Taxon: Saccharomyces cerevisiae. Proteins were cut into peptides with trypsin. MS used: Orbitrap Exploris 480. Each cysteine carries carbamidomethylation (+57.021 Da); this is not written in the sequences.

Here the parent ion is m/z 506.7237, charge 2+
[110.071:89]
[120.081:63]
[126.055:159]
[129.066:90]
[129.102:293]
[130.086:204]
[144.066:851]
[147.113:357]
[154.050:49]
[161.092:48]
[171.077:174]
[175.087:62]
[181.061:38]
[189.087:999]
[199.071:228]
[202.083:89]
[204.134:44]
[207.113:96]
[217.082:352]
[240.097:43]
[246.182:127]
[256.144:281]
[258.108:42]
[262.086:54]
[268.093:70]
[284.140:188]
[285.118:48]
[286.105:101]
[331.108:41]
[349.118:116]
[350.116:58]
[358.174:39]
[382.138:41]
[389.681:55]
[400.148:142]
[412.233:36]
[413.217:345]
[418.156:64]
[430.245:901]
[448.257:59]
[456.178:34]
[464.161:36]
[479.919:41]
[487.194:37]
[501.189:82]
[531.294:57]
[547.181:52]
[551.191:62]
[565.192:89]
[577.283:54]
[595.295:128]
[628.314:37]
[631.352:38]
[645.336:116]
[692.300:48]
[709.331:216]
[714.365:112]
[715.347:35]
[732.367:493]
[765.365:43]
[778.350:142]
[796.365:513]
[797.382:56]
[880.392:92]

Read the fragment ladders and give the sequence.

Precursor at m/z 506.7237 and 2+, hence neutral mass 1011.433 Da.

y series (read from the C-terminus; start 19.018, water plus a proton):
y1 147.113: +128.095 = K
y2 246.182: +99.069 = V
y? 448.257: +202.075 = tentatively A + M, or D + S, order unknown
y? 595.295: +147.038 = M(+15.99)
y? 709.331: +114.036 = N
y? 796.365: +87.034 = S
Last y ion to MH+: 216.08 = tentatively D + T, or E + S, order unknown

b series, reading in from the N-terminus, initial value a proton (1.007):
b2 217.082: +216.075 = tentatively D + T, or E + S, order unknown
b4 418.156: +201.074 = tentatively N + S, order unknown
b5 565.192: +147.036 = M(+15.99)
MH+ less water exceeds the last b ion by 429.24, corresponding to a gap (residues unknown)

Result: {216.075}SNM[Oxidation]{202.075}VK, incomplete where a mass is shown.

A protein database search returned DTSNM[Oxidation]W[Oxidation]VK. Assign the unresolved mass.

DT accounts for the 216.075 gap (calc. 216.075).
W[Oxidation] accounts for the 202.075 gap (calc. 202.074).
The peptide's calculated mass is 1011.433 Da.

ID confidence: high
What each peak is: 129.102 y1-H2O | 130.086 y1-NH3 | 147.113 y1 | 189.087 a2 | 199.071 b2-H2O | 202.083 internal SN | 217.082 b2 | 246.182 y2 | 262.086 internal NM[Oxidation] | 286.105 b3-H2O | 331.108 internal SNM[Oxidation]-H2O | 349.118 internal SNM[Oxidation] | 350.116 internal M[Oxidation]W[Oxidation] | 389.681 y6-H2O²⁺ | 400.148 b4-H2O | 418.156 b4 | 430.245 y3-H2O | 448.257 y3 | 464.161 internal NM[Oxidation]W[Oxidation] | 531.294 y4-CH4SO | 547.181 b5-H2O | 551.191 internal SNM[Oxidation]W[Oxidation] | 565.192 b5 | 577.283 y4-H2O | 595.295 y4 | 645.336 y5-CH4SO | 692.300 y5-NH3 | 709.331 y5 | 732.367 y6-CH4SO | 778.350 y6-H2O | 796.365 y6 | 880.392 y7-NH3